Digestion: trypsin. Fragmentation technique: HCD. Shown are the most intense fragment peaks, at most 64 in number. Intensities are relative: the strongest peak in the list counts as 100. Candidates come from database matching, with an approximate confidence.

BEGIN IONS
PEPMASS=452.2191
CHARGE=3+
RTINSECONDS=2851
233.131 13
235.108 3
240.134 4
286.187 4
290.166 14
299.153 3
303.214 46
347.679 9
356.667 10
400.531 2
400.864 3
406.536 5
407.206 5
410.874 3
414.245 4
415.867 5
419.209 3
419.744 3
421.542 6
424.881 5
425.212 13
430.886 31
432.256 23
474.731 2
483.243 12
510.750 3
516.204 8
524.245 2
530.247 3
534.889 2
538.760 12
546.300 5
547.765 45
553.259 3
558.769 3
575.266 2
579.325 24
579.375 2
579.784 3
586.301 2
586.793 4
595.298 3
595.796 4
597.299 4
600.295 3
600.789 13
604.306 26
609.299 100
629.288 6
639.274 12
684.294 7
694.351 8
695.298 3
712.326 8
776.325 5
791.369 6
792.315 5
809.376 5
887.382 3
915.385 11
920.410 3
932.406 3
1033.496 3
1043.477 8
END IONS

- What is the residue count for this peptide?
  10 residues in total.

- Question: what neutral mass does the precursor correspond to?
  Neutral mass = 3 × (m/z − 1.00728) = 1353.635 Da.

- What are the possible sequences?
  1) M[Oxidation]LERDDFEKR 99%

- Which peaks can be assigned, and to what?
  a2	233.131
y2-NH3	286.187
y4(2+)	290.166
y2	303.214
y5(2+)	347.679
y3-H2O	414.245
parent-CH4SO(3+)	430.886
y3	432.256
y7-NH3(2+)	474.731
y7(2+)	483.243
int ERDD	516.204
y8-H2O(2+)	538.760
y8(2+)	547.765
y4	579.325
y9-H2O(2+)	595.298
y9-NH3(2+)	595.796
b5-CH4SO	597.299
y9(2+)	604.306
y5	694.351
b6-CH4SO	712.326
b6	776.325
y6-H2O	791.369
y6	809.376